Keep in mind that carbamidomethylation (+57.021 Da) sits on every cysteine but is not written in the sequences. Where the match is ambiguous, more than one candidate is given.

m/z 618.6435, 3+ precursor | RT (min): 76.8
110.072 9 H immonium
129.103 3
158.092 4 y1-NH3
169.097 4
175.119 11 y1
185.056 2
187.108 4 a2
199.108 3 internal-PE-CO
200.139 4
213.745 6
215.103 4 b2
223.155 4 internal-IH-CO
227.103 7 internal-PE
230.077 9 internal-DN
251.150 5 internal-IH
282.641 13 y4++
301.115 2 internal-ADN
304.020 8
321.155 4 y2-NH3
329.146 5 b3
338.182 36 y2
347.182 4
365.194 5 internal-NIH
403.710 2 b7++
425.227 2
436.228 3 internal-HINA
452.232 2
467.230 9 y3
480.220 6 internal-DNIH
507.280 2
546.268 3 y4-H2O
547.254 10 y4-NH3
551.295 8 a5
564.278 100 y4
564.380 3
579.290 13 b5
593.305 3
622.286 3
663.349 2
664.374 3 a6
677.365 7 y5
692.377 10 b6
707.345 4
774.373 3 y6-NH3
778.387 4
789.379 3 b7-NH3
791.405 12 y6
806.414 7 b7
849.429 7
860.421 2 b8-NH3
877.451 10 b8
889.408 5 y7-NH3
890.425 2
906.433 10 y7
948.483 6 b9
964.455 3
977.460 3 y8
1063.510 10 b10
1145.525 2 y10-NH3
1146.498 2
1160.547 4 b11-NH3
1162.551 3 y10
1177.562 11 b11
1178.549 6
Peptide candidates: {"VDNIHINAADNLPEYR": 0.99}
Formula: C80H124N24O27
Theoretical neutral mass: 1852.9068 Da
Precursor mass error: +1.0 ppm
Explained intensity: 83%
Bond coverage: 13 of 15
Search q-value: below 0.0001

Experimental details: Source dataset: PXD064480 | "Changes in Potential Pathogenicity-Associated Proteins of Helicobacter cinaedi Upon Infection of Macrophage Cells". The sample was obtained from Helicobacter cinaedi CCUG 18818 = ATCC BAA-847. Conditions of this sample: strain: ATCC BAA-847. The digest was prepared with trypsin. For these measurements the instrument was Q Exactive HF.